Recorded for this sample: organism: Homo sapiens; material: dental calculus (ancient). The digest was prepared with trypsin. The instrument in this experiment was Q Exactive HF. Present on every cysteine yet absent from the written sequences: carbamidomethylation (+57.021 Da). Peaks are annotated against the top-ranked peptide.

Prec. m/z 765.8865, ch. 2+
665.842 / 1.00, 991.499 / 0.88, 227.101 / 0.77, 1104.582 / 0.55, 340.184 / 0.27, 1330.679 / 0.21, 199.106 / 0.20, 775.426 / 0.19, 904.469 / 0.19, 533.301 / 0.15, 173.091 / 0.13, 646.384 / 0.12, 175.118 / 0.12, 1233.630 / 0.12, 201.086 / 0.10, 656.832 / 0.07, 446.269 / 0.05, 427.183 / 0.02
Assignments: [(175.12, "y1 +R"), (446.27, "y4 +SAL"), (533.30, "y5 +S"), (646.38, "y6 +L"), (775.43, "y7 +E"), (904.47, "y8 +E"), (991.50, "y9 +S"), (1104.58, "y10 +I"), (1233.63, "y11 +E"), (1330.68, "y12 +P"), (665.84, "y12(2+)"), (201.09, "b2 +AE"), (427.18, "b4 +PE"), (656.83, "y12-18(2+)"), (173.09, "a2"), (199.11, "int(EP-28)"), (227.10, "int(EP)"), (340.18, "int(PEI)")]
Best candidate: AEPEISEELSSALR
Confidence: 99%
Theoretical neutral mass: 1529.7573 Da
Precursor mass error: +0.7 ppm
Share of listed intensity explained: 100%
Bond coverage: 10 of 13
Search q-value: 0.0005